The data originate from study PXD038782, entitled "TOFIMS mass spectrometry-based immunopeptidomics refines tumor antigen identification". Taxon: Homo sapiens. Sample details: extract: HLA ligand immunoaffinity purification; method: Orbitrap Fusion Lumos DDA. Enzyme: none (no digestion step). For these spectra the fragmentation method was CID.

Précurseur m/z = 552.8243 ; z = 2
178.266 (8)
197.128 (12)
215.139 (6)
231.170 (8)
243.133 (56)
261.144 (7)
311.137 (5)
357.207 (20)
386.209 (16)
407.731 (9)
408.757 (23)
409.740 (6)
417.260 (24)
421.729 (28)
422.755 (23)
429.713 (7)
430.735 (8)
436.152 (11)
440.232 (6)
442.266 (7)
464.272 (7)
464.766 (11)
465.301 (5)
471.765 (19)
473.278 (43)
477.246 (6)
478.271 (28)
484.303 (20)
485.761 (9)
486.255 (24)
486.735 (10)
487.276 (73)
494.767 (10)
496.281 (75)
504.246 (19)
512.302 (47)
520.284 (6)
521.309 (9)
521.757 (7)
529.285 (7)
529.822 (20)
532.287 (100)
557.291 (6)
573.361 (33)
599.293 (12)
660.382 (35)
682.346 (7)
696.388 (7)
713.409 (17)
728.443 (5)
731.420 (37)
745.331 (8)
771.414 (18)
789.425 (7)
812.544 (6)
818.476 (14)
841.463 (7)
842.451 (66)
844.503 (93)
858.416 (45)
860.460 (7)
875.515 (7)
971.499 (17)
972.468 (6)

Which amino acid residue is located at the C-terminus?
Leucine or isoleucine [L/I].

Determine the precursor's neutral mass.
Taking the proton mass 1.00728 off the m/z and then multiplying by 2 gives 1103.634 Da.

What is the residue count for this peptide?
Its length is 9 residues.

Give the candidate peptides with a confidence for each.
RFLDKALEL
Confidence in the match: 99%

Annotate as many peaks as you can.
243.133 y2-H2O, 261.144 y2, 357.207 b6-H2O++, 417.260 b3, 422.755 b7++, 442.266 int(KALE), 478.271 b8-H2O++, 487.276 b8++, 532.287 b4, 573.361 y5, 660.382 b5, 713.409 b6-H2O, 731.420 b6, 844.503 b7

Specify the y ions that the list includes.
y2 and y5.

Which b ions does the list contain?
b3, b4, b5, b6, b7 and b8.

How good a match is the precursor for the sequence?
Error +0.1 ppm vs. calculated m/z 552.8242.

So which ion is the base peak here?
At m/z 532.287: b4, corresponding to the first 4 residues (RFLD), charge 1+.